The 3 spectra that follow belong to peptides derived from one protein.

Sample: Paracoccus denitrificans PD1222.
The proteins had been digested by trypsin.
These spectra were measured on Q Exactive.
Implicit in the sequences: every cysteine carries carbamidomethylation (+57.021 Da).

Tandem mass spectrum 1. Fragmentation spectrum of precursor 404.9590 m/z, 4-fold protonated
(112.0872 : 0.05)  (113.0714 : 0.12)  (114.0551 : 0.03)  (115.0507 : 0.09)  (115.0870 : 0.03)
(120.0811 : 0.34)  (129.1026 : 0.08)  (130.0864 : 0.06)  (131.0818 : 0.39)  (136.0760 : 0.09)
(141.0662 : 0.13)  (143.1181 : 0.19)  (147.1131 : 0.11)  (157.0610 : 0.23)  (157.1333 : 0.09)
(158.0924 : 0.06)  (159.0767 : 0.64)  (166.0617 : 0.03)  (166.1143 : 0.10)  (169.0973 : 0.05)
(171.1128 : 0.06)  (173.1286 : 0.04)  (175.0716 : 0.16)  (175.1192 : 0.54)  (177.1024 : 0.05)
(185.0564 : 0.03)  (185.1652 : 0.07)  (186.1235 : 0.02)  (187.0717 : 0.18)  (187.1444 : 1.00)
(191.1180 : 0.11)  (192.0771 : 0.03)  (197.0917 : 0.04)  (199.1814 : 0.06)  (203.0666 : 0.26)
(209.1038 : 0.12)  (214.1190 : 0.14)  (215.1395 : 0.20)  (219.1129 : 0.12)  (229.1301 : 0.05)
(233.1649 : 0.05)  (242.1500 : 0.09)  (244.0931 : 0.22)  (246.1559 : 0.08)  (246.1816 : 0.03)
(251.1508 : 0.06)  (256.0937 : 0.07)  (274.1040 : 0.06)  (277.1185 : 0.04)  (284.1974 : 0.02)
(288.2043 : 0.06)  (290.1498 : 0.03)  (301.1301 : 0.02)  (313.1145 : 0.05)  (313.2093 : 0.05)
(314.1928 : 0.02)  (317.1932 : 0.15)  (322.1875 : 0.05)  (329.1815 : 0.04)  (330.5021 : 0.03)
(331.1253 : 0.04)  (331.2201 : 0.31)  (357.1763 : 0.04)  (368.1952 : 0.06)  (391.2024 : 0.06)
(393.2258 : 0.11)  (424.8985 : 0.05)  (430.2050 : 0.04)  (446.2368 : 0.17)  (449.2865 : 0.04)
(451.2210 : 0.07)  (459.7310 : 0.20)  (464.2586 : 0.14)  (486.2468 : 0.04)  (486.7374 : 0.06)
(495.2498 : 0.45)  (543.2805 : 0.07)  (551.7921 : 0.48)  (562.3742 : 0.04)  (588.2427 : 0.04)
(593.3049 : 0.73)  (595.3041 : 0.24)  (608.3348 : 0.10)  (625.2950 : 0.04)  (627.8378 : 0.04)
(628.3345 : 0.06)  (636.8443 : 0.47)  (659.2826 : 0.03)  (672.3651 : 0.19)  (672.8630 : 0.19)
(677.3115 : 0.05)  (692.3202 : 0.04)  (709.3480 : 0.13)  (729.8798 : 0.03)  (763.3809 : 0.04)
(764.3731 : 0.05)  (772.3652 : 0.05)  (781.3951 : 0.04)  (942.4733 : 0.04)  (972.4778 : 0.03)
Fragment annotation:
R-NH3 immonium	112.0872
a2+	131.0818
Y immonium	136.0760
b2-H2O+	141.0662
int. GL-CO	143.1181
y1-NH3+	158.0924
b2+	159.0767
y2++	166.1143
int. GL	171.1128
int. SD-CO	175.0716
y1+	175.1192
int. SD-H2O	185.0564
int. DA	187.0717
int. SD	203.0666
int. AH	209.1038
int. AGL	242.1500
int. DAG	244.0931
b3-H2O+	256.0937
b3+	274.1040
int. GLI	284.1974
int. HY	301.1301
y2-H2O+	313.2093
y2-NH3+	314.1928
int. IAH	322.1875
y8+++	330.5021
int. SDAG	331.1253
y2+	331.2201
int. DAGL	357.1763
y9+++	368.1952
y6++	391.2024
y11+++	424.8985
y7-NH3++	451.2210
y7++	459.7310
y8-H2O++	486.2468
y8-NH3++	486.7374
y8++	495.2498
y9-NH3++	543.2805
y9++	551.7921
y10++	608.3348
y11-H2O++	627.8378
b7+	628.3345
y11++	636.8443
y12++	672.3651
y12++ iso1	672.8630
y13++	729.8798
y6-H2O+	763.3809
y6-NH3+	764.3731
y6+	781.3951
Shortlist:
- ASDAGLIAHYTADRR	0.99

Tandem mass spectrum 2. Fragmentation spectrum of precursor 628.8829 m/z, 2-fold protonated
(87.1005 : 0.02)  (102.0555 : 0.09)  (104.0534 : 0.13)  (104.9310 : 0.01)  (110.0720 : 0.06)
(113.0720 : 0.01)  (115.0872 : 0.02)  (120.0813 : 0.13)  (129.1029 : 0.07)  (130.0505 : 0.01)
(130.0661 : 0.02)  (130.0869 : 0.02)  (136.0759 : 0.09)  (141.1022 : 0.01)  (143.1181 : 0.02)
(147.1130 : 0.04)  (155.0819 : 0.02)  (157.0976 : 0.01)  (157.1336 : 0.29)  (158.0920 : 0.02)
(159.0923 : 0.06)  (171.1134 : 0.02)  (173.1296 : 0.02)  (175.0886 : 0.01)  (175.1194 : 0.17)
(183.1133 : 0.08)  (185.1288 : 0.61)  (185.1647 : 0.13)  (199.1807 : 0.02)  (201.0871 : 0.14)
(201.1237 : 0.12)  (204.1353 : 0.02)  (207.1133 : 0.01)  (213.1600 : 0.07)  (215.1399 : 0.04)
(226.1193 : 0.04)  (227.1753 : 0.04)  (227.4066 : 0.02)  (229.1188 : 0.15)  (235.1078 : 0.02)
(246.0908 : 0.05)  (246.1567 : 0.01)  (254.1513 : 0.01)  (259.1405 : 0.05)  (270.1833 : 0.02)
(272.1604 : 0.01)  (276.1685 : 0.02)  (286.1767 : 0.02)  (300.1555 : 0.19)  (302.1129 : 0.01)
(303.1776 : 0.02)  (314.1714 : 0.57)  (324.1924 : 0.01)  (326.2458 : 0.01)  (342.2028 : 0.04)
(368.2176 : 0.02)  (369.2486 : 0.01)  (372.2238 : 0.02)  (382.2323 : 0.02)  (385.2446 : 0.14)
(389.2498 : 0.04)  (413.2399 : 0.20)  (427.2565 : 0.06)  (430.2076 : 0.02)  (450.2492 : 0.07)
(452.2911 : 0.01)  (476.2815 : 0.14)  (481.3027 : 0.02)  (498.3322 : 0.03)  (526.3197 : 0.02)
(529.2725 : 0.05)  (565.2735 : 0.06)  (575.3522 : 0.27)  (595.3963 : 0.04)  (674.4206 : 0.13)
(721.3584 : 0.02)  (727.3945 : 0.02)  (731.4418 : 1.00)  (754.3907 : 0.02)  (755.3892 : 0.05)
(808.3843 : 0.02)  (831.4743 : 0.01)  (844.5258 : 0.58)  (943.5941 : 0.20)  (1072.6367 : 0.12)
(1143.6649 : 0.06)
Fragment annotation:
E immonium	102.0555
int. GV-CO	129.1029
int. LG-CO	143.1181
int. GV	157.0976
a2+	157.1336
y1-NH3+	158.0920
int. LG	171.1134
int. SL-CO	173.1296
y1+	175.1194
int. SL-H2O	183.1133
b2+	185.1288
int. VL-CO	185.1647
int. AE	201.0871
int. SL	201.1237
int. VL	213.1600
int. LT	215.1399
int. EV	229.1188
y2-NH3+	259.1405
int. VLG	270.1833
y2+	276.1685
a3+	286.1767
int. AEV	300.1555
b3+	314.1714
int. EVL-H2O	324.1924
int. EVL	342.2028
int. VLGV	369.2486
y3-NH3+	372.2238
a4+	385.2446
y3+	389.2498
b4+	413.2399
y4+	476.2815
a5+	498.3322
b5+	526.3197
y5+	575.3522
y6+	674.4206
y7+	731.4418
y8+	844.5258
y9+	943.5941
y10+	1072.6367
y11+	1143.6649
Shortlist:
- LAEVLGVVSLTR	0.99

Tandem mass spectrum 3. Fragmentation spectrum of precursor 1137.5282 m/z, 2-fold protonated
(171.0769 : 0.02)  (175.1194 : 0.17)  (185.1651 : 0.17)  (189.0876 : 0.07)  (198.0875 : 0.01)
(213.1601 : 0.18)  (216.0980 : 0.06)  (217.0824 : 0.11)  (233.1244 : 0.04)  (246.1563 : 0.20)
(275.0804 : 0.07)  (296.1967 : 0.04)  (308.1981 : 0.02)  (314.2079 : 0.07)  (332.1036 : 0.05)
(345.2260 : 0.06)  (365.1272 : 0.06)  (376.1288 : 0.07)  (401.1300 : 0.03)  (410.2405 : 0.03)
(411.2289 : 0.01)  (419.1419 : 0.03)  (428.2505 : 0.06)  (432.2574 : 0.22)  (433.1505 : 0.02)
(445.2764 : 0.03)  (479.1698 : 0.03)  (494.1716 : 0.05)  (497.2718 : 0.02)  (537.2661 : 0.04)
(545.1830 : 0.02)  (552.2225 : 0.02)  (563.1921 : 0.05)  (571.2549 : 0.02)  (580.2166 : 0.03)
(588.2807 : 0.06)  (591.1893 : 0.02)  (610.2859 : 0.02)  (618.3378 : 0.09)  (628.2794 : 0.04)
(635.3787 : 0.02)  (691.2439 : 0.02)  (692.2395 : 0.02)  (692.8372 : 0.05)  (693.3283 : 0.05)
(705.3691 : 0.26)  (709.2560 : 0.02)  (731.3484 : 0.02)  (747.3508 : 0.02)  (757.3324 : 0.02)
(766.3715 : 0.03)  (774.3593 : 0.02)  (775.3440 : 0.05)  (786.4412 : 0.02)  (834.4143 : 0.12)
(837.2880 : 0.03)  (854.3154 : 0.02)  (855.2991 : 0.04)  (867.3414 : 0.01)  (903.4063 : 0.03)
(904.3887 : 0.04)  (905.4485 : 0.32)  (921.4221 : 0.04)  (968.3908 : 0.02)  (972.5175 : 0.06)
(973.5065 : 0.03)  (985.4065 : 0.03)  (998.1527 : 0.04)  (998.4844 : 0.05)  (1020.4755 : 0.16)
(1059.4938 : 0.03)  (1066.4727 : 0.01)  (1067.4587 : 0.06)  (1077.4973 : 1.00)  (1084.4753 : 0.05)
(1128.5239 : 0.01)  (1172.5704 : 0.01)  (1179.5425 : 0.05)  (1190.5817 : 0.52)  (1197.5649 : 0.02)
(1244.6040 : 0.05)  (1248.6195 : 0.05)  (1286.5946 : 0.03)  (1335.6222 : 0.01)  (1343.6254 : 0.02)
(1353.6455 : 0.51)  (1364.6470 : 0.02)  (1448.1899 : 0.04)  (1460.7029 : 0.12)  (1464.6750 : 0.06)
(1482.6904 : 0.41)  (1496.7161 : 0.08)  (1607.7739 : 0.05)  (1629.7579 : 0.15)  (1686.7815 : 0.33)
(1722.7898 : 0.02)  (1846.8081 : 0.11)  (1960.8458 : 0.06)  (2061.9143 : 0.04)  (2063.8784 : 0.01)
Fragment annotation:
y1+	175.1194
a2+	185.1651
int. ES-CO	189.0876
int. TN-H2O	198.0875
b2+	213.1601
int. TN	216.0980
int. ES	217.0824
y2+	246.1563
int. NC	275.0804
b3-H2O+	296.1967
b3+	314.2079
int. NCG	332.1036
y3+	345.2260
int. CGF	365.1272
int. TNC	376.1288
b4-H2O+	410.2405
b4-NH3+	411.2289
b4+	428.2505
y4+	432.2574
int. TNCG	433.1505
int. NCGF	479.1698
int. CGFE	494.1716
b5-NH3+	571.2549
b5+	588.2807
y5+	618.3378
b6-NH3+	628.2794
y6+	705.3691
b7-H2O+	774.3593
b7-NH3+	775.3440
y7+	834.4143
b8-H2O+	903.4063
b8-NH3+	904.3887
y8+	905.4485
b8+	921.4221
y9+	1020.4755
y10-H2O+	1059.4938
b9-H2O+	1066.4727
b9-NH3+	1067.4587
y10+	1077.4973
b9+	1084.4753
p-H2O++	1128.5239
y11-H2O+	1172.5704
b10-H2O+	1179.5425
y11+	1190.5817
b10+	1197.5649
y12+	1353.6455
y13-H2O+	1464.6750
y13+	1482.6904
y14+	1629.7579
y15+	1686.7815
y16+	1846.8081
y17+	1960.8458
y18+	2061.9143
Shortlist:
- VLTNCGFEYLGDAESWSVAR	0.99

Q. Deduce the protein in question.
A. GCN5-related N-acetyltransferase (Pden_4101, A1B9H3).

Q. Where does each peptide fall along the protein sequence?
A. ASDAGLIAHYTADRR (26-40), LAEVLGVVSLTR (83-94), VLTNCGFEYLGDAESWSVAR (148-167).

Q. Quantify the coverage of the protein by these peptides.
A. Of the 181 residues in the protein, the peptides cover 47, or 26%.